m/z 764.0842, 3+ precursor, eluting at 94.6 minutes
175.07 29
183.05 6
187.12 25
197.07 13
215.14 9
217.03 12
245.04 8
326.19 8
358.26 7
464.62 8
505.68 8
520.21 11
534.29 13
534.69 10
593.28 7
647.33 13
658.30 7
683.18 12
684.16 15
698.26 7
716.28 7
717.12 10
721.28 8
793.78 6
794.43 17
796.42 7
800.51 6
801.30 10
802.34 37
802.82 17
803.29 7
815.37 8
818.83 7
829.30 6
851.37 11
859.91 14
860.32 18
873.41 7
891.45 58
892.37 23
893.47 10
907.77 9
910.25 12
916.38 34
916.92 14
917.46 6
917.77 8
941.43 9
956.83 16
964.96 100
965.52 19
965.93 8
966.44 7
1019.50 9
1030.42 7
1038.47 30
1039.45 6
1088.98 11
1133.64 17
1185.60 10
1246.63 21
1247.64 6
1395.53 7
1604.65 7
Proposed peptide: LTFPLDYH[+57.0215]LNQPFIFVLR (likely, 80%); or LTFPLDYH[+57.0215]LNQPFLFVLR (long shot, 5%)
Peak assignments for the leading candidate: 175.07 y1, 187.12 a2, 197.07 b2-H2O, 215.14 b2, 534.29 y4, 647.33 y5, 721.28 y11++, 794.43 y6, 802.34 y12++, 851.37 y13-NH3++ or y13-H2O++, 860.32 y13++, 873.41 y7-H2O, 891.45 y7, 892.37 y7 isotope, 916.38 y14++, 964.96 y15++, 1019.50 y8, 1038.47 y16++, 1088.98 y17++, 1133.64 y9, 1246.63 y10, 1247.64 y10 isotope

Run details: The digestion used trypsin. Precursors were fragmented using HCD. The fragment scans are low resolution (about ±0.5 m/z).